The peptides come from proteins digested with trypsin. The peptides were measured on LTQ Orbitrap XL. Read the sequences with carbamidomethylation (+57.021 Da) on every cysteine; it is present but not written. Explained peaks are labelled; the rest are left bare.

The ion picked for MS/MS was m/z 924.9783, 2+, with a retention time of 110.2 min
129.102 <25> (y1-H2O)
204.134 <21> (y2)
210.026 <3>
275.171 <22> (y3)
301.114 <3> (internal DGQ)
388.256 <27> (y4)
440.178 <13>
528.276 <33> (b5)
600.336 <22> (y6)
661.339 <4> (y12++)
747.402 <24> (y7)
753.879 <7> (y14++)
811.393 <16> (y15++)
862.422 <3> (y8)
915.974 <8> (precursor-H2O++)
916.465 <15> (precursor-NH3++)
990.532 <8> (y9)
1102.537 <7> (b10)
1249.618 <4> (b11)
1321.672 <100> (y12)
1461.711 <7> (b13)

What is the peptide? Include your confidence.
VKDGQPAYKDFPDLAGK (very high)

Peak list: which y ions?
y2, y3, y4, y6, y7, y8, y9, y12, y14 and y15.

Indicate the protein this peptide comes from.
Glutamate / aspartate ABC transporter-periplasmic binding protein (gltI, Q88NY2), residues 138 to 154.